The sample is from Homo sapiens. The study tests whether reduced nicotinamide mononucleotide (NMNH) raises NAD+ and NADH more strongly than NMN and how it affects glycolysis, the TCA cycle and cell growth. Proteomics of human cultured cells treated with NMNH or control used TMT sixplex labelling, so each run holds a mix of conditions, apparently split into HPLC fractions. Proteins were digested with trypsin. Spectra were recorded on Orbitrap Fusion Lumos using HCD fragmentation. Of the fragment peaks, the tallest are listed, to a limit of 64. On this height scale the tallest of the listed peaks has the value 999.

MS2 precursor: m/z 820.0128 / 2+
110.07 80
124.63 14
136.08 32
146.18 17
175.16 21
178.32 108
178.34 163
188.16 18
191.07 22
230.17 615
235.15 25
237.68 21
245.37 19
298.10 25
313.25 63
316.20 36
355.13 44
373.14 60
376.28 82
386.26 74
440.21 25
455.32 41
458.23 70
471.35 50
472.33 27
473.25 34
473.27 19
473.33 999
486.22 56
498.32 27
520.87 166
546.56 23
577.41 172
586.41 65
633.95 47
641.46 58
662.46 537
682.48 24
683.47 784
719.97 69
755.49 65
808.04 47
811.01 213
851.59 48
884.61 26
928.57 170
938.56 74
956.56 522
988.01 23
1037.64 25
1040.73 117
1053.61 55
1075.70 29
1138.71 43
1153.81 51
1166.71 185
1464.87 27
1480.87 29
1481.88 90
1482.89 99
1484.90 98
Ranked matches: {"EADGILK(tmt)PLPK(tmt)": 0.99}
Modified residues: a TMT 6/10/11-plex tag on K7 and a TMT 6/10/11-plex tag on K11; Elemental formula: C70[13C]8H133N15[15N]2O20; Matched intensity: 79%; Bond coverage: 10 of 10; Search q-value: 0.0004; From protein: Alanine--tRNA ligase, cytoplasmic (AARS1, P49588); Order taken from the database: none
Peak annotations:
mz,ion
230.17,cleaved tag
298.10,b3-H2O
355.13,b4-H2O
373.14,b4
376.28,y1
455.32,y2-H2O
458.23,a5
471.35,int LK(tmt)
473.33,y2
486.22,b5
520.87,y5^2+
577.41,y6^2+
586.41,y3
633.95,y7^2+
641.46,int GILK(tmt)
662.46,y8^2+
683.47,y4
719.97,y9^2+
755.49,y10^2+
811.01,prec-H2O^2+
928.57,a7
938.56,b7-H2O
956.56,b7
1040.73,y5
1053.61,b8
1138.71,a9
1153.81,y6
1166.71,b9